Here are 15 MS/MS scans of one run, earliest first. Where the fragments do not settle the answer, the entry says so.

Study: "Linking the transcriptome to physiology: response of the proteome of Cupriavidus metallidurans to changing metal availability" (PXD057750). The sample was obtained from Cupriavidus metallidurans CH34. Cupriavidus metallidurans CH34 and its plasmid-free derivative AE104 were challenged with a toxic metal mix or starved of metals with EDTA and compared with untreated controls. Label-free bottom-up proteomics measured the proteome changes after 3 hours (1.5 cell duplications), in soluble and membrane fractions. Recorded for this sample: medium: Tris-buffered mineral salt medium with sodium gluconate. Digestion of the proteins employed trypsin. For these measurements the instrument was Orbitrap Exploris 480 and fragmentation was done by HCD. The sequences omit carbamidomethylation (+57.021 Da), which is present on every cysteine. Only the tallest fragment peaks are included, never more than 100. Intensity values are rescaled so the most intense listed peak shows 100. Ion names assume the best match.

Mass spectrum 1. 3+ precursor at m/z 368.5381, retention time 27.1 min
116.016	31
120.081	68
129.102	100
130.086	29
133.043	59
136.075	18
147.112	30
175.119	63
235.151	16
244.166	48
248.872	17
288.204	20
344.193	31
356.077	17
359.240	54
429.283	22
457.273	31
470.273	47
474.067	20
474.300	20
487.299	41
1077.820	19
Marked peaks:
y1+ 175.119
imm. C(cam) 133.043
y3+ 359.240
y4-NH3+ 470.273
y4+ 487.299
b3+ 344.193
b4+ 457.273
a4+ 429.283
y2+ 288.204
Matches:
1. KTNLCQAIR (firm)

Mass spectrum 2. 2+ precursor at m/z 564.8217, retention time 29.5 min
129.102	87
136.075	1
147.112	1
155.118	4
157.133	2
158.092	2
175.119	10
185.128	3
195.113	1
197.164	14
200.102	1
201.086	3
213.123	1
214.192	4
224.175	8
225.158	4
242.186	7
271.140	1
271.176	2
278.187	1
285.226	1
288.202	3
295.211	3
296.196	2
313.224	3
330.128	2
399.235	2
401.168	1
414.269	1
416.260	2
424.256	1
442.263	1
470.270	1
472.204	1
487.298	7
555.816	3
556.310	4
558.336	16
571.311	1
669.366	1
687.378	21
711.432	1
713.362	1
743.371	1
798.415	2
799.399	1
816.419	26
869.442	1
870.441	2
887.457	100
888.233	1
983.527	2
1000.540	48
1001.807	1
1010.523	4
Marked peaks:
y8+ 887.457
y9+ 1000.540
y7+ 816.419
y6+ 687.378
y5+ 558.336
y1+ 175.119
b2-H2O+ 224.175
b2+ 242.186
y4+ 487.298
b2-NH3+ 225.158
p-NH3++ 556.310
a2+ 214.192
internal AE 201.086
b3-H2O+ 295.211
b3+ 313.224
p-H2O++ 555.816
internal LA 185.128
y2+ 288.202
y7-H2O+ 798.415
y3+ 416.260
internal AEE 330.128
y1-NH3+ 158.092
y3-NH3+ 399.235
b3-NH3+ 296.196
internal LA-CO 157.133
y2-NH3+ 271.176
y8-H2O+ 869.442
y6-H2O+ 669.366
internal AEEA 401.168
internal AQ 200.102
a3+ 285.226
y7-NH3+ 799.399
internal AAQ 271.140
b4-H2O+ 424.256
y4-NH3+ 470.270
a4+ 414.269
b5+ 571.311
b4+ 442.263
Matches:
1. KLAEEAAQLR (firm)

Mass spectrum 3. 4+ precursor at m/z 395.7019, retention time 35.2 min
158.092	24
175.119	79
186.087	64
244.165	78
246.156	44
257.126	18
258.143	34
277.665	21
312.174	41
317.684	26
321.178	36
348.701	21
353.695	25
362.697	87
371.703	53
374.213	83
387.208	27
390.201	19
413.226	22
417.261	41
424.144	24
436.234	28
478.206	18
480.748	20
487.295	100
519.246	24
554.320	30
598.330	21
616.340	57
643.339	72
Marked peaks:
b6-H2O++ 362.697
b6++ 371.703
b5-H2O++ 312.174
b3+ 417.261
b5++ 321.178
y2-NH3+ 258.143
b4+ 554.320
b7-H2O++ 436.234
y4+ 519.246
b4++ 277.665
b8++ 480.748
y3+ 390.201
Matches:
1. RLFHSTFATEDQK (firm)
Likely also present: GQASDIEIQAR, 3+, precursor 396.54. Ions: y1+ 175.119, b2+ 186.087, y2+ 246.156, b3+ 257.126, y3+ 374.213, y4+ 487.295, y5+ 616.340

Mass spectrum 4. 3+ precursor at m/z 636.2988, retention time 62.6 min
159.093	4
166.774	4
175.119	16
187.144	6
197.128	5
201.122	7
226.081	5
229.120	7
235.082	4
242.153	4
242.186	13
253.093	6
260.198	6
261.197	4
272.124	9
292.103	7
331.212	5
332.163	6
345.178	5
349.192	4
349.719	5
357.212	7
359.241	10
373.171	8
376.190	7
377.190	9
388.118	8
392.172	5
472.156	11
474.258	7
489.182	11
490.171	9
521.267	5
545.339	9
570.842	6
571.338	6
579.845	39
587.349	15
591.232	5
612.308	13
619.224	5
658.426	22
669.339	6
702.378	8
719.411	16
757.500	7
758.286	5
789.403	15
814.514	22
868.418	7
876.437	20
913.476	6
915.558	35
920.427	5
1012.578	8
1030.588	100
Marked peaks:
y8+ 876.437
y1+ 175.119
y7+ 789.403
y5+ 587.349
y3+ 359.241
b3+ 272.124
y6+ 702.378
y4+ 474.258
y4-NH3++ 229.120
Matches:
1. AAEEM(ox)LQNQSSDLDLAR (firm)

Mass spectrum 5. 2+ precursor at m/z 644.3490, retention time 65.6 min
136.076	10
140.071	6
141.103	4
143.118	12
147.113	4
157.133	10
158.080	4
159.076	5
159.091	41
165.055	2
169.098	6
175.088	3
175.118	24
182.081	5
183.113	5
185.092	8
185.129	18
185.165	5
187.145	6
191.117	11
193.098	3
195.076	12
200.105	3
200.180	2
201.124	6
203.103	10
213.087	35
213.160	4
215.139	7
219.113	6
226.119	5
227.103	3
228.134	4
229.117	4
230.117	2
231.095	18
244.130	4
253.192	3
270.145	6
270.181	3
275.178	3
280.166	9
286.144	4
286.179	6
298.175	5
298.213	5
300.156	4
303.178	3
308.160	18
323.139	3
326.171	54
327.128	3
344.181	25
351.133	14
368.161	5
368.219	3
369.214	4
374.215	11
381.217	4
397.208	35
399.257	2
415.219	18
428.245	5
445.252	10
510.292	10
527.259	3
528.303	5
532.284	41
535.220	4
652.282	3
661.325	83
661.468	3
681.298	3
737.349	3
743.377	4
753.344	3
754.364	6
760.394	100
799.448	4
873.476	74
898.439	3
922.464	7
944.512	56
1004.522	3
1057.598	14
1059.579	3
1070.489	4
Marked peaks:
y7+ 760.394
y6+ 661.325
y8+ 873.476
y9+ 944.512
b3-H2O+ 326.171
y5+ 532.284
b2-H2O+ 213.087
b4-H2O+ 397.208
b3+ 344.181
y1+ 175.118
b4+ 415.219
internal LA 185.129
b2+ 231.095
y10+ 1057.598
y3+ 374.215
y4+ 445.252
internal LA-CO 157.133
a2+ 203.103
b5-H2O+ 510.292
internal TL 215.139
internal VE-CO 201.124
internal TL-CO 187.145
internal LV-CO 185.165
b5+ 528.303
internal LAL 298.213
internal SA 159.076
internal VE 229.117
internal LV 213.160
y2+ 303.178
internal TLAL 399.257
Matches:
1. ETLALVESAAQR (firm)

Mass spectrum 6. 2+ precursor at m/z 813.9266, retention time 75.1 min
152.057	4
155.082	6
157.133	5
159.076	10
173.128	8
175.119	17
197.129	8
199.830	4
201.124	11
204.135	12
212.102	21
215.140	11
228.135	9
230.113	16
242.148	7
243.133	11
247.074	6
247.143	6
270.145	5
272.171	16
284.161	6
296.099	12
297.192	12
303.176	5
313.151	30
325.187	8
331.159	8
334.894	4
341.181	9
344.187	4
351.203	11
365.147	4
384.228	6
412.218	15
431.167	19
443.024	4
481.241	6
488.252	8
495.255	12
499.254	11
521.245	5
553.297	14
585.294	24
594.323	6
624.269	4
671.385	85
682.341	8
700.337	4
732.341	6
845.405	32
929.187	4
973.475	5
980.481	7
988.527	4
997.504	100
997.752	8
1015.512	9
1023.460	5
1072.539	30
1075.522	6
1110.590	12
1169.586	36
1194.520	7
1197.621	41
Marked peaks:
y9+ 997.504
y6+ 671.385
y11+ 1197.621
b4-H2O+ 313.151
b3-H2O+ 212.102
y1+ 175.119
b3+ 230.113
b5-H2O+ 412.218
y10+ 1110.590
y9++ 499.254
internal TV 201.124
b2+ 159.076
internal NL 228.135
internal TV-CO 173.128
internal LPN 325.187
b4+ 331.159
y9-NH3+ 980.481
Matches:
1. TGATVSLPNDPTNLAR (firm)

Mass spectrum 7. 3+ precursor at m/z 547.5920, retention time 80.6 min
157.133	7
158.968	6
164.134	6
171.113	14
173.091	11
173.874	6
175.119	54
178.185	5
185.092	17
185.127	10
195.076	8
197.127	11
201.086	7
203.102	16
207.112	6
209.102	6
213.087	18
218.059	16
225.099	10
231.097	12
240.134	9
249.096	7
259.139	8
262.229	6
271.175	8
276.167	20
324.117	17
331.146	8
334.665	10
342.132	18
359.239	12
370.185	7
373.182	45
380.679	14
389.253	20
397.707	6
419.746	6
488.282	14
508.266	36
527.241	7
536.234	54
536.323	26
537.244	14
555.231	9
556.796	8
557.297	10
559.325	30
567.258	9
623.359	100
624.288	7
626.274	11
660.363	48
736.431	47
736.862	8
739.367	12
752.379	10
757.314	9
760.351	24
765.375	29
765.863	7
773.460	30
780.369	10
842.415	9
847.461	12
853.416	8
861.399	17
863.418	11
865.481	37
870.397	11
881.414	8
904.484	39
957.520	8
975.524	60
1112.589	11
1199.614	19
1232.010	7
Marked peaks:
y1+ 175.119
b3+ 373.182
y3+ 508.266
y5+ 760.351
y6+ 861.399
y5++ 380.679
b6+ 780.369
b9++ 567.258
b7+ 881.414
a7+ 853.416
Matches:
1. RTDYPFTHDWFR (good)
Likely also present: LGCLSHAMLTAEAIR, 3+, precursor 548.29. Ions: b2+ 171.113, b3+ 331.146, y3+ 359.239, y4+ 488.282, y6+ 660.363, b8+ 870.397, y9+ 975.524, y10+ 1112.589, y11+ 1199.614

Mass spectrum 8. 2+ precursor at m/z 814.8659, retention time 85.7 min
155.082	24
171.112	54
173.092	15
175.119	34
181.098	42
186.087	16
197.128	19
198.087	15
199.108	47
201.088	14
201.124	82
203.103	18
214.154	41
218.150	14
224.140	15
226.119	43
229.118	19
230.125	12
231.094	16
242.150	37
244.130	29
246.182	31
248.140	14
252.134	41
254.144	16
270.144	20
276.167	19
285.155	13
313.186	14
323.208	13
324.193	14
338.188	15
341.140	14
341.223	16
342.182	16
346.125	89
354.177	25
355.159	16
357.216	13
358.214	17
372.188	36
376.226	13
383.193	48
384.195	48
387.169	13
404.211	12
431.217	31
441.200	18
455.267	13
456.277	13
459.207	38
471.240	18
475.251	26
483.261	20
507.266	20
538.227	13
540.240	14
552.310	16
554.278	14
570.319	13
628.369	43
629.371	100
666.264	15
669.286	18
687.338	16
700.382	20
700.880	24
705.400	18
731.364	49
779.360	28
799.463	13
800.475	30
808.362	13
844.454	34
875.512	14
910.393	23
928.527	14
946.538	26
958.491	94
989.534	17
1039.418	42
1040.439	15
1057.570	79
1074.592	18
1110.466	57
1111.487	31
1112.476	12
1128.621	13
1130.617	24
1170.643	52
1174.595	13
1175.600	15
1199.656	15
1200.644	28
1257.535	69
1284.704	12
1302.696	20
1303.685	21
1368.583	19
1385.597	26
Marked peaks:
y10+ 1257.535
y9+ 1110.466
b2-H2O+ 226.119
y8+ 1039.418
b3+ 372.188
y1+ 175.119
b2+ 244.130
y6+ 779.360
y11+ 1385.597
b3-H2O+ 354.177
y7+ 910.393
y11-NH3+ 1368.583
b3-NH3+ 355.159
y5+ 666.264
Matches:
1. DKQFAEMIEMACR (firm)

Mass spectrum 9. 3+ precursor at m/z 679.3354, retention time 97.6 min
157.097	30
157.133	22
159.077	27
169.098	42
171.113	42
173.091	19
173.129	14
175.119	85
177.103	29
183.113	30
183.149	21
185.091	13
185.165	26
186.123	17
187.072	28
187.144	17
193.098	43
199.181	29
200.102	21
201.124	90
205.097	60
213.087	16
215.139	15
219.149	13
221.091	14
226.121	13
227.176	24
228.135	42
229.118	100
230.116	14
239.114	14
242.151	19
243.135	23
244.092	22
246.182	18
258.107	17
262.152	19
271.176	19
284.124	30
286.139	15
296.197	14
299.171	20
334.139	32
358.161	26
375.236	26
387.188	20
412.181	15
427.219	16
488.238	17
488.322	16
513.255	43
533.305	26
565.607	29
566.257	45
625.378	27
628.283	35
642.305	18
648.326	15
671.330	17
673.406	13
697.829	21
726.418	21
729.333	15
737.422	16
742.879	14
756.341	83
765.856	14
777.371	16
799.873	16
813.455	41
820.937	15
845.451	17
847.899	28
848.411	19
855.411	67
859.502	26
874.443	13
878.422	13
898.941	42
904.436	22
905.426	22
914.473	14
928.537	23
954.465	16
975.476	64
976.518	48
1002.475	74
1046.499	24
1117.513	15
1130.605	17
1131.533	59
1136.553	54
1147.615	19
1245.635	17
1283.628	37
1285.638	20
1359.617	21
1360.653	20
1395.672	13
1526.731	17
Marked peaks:
b2+ 229.118
a2+ 201.124
y1+ 175.119
y9+ 1136.553
y8+ 976.518
y7+ 813.455
y10+ 1283.628
internal PAD 284.124
y14+++ 565.607
y14++ 847.899
y5+ 625.378
y3+ 375.236
y15++ 904.436
y11-NH3++ 697.829
y6+ 726.418
y10++ 642.305
y12+ 1526.731
y4+ 488.322
internal PADQ 412.181
Matches:
1. LDLPADQFCYSTHLTVR (firm)

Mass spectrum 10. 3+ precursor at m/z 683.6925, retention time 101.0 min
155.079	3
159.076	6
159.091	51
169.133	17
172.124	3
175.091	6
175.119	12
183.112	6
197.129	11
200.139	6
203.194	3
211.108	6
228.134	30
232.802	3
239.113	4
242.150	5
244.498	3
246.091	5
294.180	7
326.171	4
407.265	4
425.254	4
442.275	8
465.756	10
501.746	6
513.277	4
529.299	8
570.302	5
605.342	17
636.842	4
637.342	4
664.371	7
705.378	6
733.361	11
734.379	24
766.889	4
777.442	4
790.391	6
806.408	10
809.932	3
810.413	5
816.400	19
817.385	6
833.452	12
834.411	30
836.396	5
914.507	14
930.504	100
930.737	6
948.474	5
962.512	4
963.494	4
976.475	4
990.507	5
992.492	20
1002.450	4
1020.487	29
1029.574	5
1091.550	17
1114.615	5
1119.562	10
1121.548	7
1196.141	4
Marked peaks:
y8+ 930.504
imm. W 159.091
b7+ 834.411
internal QV 228.134
b8+ 1020.487
y6+ 734.379
a8+ 992.492
b7-H2O+ 816.400
internal VP-CO 169.133
y5+ 605.342
y1+ 175.119
y7+ 833.452
internal VP 197.129
b6+ 733.361
y8++ 465.756
b9+ 1119.562
y4+ 442.275
internal QV-CO 200.139
b7-NH3+ 817.385
b8-H2O++ 501.746
b5+ 570.302
y9+ 1029.574
internal PVE 326.171
y4-NH3+ 425.254
b4+ 513.277
Matches:
1. REQVGYTWVPVEYGPIR (firm)

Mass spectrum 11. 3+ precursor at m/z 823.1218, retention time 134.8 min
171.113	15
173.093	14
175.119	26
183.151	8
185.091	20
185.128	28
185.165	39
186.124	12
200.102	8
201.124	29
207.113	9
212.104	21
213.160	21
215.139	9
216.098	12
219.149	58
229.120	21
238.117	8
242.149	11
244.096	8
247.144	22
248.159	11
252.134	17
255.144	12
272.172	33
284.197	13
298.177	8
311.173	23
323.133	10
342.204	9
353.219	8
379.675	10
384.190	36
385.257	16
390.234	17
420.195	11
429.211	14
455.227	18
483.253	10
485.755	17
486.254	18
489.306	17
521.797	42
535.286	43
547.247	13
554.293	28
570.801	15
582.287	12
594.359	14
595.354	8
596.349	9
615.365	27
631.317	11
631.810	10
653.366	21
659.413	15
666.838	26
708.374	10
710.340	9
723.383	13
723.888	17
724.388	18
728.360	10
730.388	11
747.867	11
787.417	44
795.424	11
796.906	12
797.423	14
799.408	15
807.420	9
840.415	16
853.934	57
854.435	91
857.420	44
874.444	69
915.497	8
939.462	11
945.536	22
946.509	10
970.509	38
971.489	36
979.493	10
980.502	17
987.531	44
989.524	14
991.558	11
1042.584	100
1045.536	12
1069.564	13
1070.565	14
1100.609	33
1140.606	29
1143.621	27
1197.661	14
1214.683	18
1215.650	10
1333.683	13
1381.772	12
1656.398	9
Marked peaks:
y11+ 1042.584
a2+ 219.149
b8+ 857.420
y11++ 521.797
b9+ 970.509
internal PSAQ 384.190
b11+ 1140.606
internal PSAQAV 554.293
y12+ 1143.621
internal PNV 311.173
y10+ 945.536
b2+ 247.144
internal PSAQA 455.227
y13+ 1214.683
y5+ 489.306
y4+ 390.234
y7+ 659.413
y13-NH3+ 1197.661
internal PNVIVA 594.359
b10+ isotope 1070.565
b10+ 1069.564
b5+ 547.247
internal IVA 284.197
y15-NH3+ 1381.772
y2+ 248.159
internal VAA 242.149
Matches:
1. FVGDQPNVIVAIATPSAQAVVAATK (firm)
Likely also present: VITGYGHAPEHVALFNPATNVLISGDMVLPR, 4+, precursor 822.94. Ions: y1+ 175.119, b2+ 213.160, y2+ 272.172, y3+ 385.257, y5+ 615.365, y6+ 730.388, y7+ 787.417, b8+ 799.408, y8+ 874.444, y9+ 987.531, y10+ 1100.609

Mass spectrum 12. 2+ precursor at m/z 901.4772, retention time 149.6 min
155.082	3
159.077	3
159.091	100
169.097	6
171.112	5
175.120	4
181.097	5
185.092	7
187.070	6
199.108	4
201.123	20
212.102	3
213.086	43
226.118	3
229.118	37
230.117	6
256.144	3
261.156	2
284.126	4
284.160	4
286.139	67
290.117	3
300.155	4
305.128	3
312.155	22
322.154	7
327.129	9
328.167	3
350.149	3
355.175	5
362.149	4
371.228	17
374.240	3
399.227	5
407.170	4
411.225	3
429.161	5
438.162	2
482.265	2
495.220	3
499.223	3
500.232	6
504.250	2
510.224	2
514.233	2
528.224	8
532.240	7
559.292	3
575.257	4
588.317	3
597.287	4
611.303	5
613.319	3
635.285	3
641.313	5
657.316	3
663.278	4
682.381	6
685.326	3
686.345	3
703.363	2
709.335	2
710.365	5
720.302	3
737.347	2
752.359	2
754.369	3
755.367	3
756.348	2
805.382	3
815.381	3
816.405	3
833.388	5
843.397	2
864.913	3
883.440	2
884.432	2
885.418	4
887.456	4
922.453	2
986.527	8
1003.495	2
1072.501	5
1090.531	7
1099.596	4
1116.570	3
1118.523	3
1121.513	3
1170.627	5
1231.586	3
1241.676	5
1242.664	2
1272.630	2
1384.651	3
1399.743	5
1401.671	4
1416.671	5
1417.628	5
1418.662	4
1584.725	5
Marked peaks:
y10+ 986.527
y12+ 1170.627
y15+ 1399.743
y13+ 1241.676
y11+ 1099.596
y9+ 887.456
y1+ 175.120
b8-H2O+ 685.326
y6+ 588.317
b2+ 159.077
b3+ 290.117
Matches:
1. TGMLGTAAIVEAVAGAVDR (good)

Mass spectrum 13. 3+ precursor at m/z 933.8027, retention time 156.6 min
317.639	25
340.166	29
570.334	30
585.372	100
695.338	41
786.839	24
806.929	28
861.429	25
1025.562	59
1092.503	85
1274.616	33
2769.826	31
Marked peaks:
y5+ 585.372
y9+ 1025.562
Matches:
1. WTDTYDIAAALYDKFPEVDPLTVR (tentative)

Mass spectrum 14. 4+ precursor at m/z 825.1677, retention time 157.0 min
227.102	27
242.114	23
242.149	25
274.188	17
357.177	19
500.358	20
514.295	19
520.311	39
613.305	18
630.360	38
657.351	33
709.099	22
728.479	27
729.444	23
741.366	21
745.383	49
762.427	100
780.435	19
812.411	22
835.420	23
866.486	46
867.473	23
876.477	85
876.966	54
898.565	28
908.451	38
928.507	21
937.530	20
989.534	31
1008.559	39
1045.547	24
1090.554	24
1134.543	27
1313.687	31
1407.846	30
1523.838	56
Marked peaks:
y15++ 762.427
y17++ 876.477
y15+ 1523.838
y8+ 866.486
y10+ 1008.559
y6+ 630.360
y13++ 657.351
y13+ 1313.687
internal QL 242.149
y20++ 1045.547
y17-H2O++ 867.473
y9+ 937.530
internal DQL 357.177
Matches:
1. FSDDQLGWTGTLPQPMPLSAFAAHVGGVLER (good)

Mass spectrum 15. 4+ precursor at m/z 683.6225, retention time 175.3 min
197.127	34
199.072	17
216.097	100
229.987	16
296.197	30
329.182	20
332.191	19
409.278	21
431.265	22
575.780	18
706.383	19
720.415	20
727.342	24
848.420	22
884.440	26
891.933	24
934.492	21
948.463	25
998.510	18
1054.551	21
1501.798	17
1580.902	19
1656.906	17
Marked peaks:
b2+ 216.097
internal PV 197.127
internal PVV 296.197
y7+ 884.440
y16++ 948.463
y12++ 727.342
y15++ 891.933
y14++ 848.420
internal LPVV 409.278
y18++ 1054.551
b3+ 329.182
b7-NH3+ 720.415
y9++ 575.780
b2-NH3+ 199.072
Matches:
1. TNLPVVLVISEIFGVHEHIADICR (good)